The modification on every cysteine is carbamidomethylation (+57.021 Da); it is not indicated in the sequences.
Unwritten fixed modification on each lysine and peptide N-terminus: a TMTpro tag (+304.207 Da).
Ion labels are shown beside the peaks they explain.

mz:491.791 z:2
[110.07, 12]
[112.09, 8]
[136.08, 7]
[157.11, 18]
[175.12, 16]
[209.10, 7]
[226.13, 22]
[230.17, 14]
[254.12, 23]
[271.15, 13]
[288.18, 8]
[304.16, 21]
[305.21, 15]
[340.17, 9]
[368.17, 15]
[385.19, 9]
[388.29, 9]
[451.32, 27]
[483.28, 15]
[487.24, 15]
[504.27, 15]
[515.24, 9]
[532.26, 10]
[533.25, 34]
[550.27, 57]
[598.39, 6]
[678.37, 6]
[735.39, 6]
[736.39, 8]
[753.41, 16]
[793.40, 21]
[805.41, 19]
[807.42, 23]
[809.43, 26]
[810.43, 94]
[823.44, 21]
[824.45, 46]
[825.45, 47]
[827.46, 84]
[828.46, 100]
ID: no peptide assigned
Neutral mass: 981.567 Da

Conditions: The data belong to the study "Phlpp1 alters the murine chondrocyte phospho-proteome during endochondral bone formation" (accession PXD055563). Material from Mus musculus was analysed. Recorded for this sample: material: chondrocytes; extract: total protein (unenriched); fraction: 11. Digest: trypsin. Run on Orbitrap Fusion Lumos.